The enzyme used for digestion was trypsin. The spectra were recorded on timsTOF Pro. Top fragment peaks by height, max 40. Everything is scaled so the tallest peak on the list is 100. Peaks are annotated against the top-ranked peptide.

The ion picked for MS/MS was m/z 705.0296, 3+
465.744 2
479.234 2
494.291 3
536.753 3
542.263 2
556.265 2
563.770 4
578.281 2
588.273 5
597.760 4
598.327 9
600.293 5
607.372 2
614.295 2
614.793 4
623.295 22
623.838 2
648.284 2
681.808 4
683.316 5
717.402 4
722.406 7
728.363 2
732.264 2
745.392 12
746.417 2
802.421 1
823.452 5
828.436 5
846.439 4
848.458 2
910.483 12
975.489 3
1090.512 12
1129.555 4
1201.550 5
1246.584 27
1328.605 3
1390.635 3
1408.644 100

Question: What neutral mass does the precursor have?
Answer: The m/z less the proton mass (1.00728), all multiplied by 3, is 2112.067 Da.

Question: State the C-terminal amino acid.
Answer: K (lysine).

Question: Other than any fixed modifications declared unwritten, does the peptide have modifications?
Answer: No modifications to list.

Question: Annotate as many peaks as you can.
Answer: 494.291 y4 | 607.372 y5 +I | 722.406 y6 +D | 823.452 y7 +T | 910.483 y8 +S | 598.327 b5 | 745.392 b6 +F | 846.439 b7 +T | 975.489 b8 +E | 1090.512 b9 +D | 728.363 b6-NH3 | 828.436 b7-H2O | 479.234 b8-H2O^2 | 536.753 b9-H2O^2 | 717.402 a6

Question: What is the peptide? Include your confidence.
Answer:
  VRLDNFTEDLSTDIFTVK 0.99